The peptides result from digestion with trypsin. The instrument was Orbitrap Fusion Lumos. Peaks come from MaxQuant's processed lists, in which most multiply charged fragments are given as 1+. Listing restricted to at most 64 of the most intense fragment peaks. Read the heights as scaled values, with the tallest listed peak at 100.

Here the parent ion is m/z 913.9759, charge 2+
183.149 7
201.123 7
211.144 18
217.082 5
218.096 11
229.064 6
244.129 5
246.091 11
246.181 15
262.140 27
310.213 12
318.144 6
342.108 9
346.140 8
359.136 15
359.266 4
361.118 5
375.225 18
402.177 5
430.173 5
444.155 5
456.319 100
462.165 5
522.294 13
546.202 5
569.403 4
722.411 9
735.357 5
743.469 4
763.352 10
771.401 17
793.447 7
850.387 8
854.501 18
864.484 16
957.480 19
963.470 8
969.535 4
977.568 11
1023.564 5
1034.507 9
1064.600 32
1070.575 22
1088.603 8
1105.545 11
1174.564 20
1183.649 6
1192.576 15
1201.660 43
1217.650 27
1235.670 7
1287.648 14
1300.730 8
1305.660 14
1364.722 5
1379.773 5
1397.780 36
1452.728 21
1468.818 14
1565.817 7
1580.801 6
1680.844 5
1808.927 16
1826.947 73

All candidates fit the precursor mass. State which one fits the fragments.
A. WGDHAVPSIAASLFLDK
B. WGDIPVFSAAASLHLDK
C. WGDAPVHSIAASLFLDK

C, sequence WGDAPVHSIAASLFLDK.

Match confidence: 99%
Peak annotations: 262.140 [y2] | 375.225 [y3] | 522.294 [y4] | 722.411 [y6] | 793.447 [y7] | 864.484 [y8] | 977.568 [y9] | 1064.600 [y10] | 1201.660 [y11] | 1300.730 [y12] | 1397.780 [y13] | 1468.818 [y14] | 359.136 [b3] | 430.173 [b4] | 763.352 [b7] | 850.387 [b8] | 963.470 [b9] | 1034.507 [b10] | 1105.545 [b11] | 1192.576 [b12] | 1305.660 [b13] | 1452.728 [b14] | 1565.817 [b15] | 1680.844 [b16] | 244.129 [y2-H2O] | 1183.649 [y11-H2O] | 1379.773 [y13-H2O] | 1174.564 [b12-H2O] | 1287.648 [b13-H2O] | 402.177 [a4] | 735.357 [a7] | 1826.947 [parent] | 201.123 [internal SI]